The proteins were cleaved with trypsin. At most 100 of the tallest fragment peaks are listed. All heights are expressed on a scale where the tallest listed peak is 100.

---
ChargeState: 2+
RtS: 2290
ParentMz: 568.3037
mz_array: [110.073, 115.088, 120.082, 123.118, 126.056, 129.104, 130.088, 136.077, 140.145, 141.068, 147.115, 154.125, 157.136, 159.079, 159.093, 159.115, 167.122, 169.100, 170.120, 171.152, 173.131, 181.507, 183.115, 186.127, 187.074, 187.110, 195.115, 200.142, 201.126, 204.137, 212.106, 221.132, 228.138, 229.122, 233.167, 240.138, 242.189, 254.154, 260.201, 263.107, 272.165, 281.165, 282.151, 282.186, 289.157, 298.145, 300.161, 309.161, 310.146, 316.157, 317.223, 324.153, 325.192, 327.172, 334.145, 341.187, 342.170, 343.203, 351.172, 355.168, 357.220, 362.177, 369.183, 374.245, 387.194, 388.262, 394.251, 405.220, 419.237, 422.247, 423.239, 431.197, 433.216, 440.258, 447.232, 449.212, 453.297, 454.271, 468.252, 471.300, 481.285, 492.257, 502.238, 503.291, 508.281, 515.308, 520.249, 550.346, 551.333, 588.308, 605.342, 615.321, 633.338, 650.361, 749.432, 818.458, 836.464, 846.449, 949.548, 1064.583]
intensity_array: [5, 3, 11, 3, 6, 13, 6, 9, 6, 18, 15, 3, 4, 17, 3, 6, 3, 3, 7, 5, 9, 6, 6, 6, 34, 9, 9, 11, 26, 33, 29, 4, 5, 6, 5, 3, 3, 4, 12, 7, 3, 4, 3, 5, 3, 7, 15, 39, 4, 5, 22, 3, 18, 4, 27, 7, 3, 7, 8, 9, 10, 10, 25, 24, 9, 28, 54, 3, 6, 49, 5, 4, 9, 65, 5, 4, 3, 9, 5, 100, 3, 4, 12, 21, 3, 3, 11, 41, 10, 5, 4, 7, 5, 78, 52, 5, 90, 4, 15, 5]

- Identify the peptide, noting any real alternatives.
  1. ADLSVFDALGK - 99%

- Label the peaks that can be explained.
  m/z 147.115: y1
m/z 204.137: y2
m/z 317.223: y3
m/z 388.262: y4
m/z 503.291: y5
m/z 650.361: y6
m/z 749.432: y7
m/z 836.464: y8
m/z 949.548: y9
m/z 1064.583: y10
m/z 187.074: b2
m/z 300.161: b3
m/z 387.194: b4
m/z 633.338: b6
m/z 129.104: y1-H2O
m/z 130.088: y1-NH3
m/z 186.127: y2-H2O
m/z 187.110: y2-NH3
m/z 818.458: y8-H2O
m/z 282.151: b3-H2O
m/z 369.183: b4-H2O
m/z 468.252: b5-H2O
m/z 615.321: b6-H2O
m/z 159.079: a2
m/z 272.165: a3
m/z 605.342: a6
m/z 298.145: int. DLS-H2O
m/z 316.157: int. DLS
m/z 334.145: int. FDA
m/z 362.177: int. VFD
m/z 433.216: int. VFDA
m/z 447.232: int. FDAL
m/z 449.212: int. SVFD
m/z 120.082: imm(F)

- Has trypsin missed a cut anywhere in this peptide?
  No.